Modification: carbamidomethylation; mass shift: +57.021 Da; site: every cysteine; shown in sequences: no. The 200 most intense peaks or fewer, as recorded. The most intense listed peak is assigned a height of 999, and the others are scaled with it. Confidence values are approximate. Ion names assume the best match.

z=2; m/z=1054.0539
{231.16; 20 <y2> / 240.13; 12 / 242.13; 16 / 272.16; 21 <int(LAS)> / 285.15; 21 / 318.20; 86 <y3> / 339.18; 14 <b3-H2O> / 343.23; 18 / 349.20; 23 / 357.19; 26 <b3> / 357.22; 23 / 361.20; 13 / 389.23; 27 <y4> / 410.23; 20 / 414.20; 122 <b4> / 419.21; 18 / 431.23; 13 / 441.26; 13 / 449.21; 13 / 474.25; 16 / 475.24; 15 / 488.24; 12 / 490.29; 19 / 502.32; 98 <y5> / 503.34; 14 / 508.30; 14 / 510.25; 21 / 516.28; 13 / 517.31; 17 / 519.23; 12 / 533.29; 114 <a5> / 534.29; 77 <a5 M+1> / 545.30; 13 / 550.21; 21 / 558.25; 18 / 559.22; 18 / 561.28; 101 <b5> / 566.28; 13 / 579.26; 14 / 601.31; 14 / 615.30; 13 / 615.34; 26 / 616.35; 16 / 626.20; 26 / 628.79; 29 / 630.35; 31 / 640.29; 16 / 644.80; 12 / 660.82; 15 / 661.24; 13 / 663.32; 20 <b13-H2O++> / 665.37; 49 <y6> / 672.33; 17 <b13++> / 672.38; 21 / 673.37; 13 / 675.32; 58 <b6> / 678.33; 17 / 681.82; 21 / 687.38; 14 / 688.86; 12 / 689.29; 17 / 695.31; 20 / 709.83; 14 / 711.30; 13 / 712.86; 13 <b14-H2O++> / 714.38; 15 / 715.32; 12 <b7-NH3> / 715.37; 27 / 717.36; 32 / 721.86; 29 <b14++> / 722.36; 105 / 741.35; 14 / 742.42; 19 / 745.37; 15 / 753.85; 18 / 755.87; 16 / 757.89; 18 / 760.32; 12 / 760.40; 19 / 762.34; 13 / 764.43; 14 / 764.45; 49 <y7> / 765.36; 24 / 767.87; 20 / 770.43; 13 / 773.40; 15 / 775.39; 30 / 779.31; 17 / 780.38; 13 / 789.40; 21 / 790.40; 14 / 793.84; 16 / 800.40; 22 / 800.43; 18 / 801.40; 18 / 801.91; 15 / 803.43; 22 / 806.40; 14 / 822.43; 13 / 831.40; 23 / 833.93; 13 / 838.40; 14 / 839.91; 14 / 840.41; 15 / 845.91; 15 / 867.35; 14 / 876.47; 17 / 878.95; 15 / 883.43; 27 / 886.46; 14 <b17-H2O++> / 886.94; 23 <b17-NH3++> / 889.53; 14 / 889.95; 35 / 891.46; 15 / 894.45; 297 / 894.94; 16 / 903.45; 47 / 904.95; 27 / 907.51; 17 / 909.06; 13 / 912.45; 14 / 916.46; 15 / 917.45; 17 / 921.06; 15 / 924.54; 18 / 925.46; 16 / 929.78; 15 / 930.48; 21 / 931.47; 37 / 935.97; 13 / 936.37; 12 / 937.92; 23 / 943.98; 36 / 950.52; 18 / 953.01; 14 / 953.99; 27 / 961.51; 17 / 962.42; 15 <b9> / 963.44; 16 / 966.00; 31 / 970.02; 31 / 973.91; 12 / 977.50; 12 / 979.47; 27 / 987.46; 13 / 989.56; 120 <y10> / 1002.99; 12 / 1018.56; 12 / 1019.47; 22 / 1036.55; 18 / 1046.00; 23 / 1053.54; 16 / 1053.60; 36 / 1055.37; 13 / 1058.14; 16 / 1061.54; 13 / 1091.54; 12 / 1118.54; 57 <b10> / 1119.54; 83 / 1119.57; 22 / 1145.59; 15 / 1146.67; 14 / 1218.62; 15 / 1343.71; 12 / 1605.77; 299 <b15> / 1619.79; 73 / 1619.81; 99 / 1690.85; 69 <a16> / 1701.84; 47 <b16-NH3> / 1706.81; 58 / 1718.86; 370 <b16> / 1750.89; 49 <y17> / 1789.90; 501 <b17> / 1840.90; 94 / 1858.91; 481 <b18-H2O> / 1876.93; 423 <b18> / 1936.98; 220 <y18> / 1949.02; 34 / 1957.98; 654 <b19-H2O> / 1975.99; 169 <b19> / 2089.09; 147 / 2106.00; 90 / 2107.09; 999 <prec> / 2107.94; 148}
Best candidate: AVWGFNGTERPGAVYLASVL
How sure: 99%
Modified residues: none
Chemical formula: C98H147N25O27
Theoretical neutral mass: 2106.0898 Da
Mass error: +1.6 ppm
Bonds covered: 14 of 19
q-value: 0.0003
Neutral mass: 2106.093 Da
Specificity: one end was not made by the enzyme

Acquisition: The sample was digested using trypsin.